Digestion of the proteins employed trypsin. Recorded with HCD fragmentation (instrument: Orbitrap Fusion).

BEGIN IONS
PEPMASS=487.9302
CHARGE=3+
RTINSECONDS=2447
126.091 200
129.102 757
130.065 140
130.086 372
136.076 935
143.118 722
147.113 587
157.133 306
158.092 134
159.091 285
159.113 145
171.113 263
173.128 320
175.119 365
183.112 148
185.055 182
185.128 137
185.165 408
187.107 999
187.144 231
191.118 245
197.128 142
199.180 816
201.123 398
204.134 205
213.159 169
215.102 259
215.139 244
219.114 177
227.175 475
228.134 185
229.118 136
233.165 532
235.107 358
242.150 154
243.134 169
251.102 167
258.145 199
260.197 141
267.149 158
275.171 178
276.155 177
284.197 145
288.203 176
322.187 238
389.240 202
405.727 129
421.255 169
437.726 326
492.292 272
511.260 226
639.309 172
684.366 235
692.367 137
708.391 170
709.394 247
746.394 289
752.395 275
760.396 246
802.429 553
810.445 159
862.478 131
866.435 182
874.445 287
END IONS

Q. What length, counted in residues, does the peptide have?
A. 12 residues in total.

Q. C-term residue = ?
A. The residue is lysine (K).

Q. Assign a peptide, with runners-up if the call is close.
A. DVLLFPTM[Oxidation]RPEK (very strong)

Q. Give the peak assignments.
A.
ion	m/z
y1 +K	147.11
y2 +E	276.16
y3++ +P	187.11
y7	874.45
y7++	437.73
y8++ +F	511.26
b2 +DV	215.10
y1-H2O	129.10
y1-NH3	130.09
y2-H2O	258.15
y7-CH4SO	810.45
y7-CH4SO++	405.73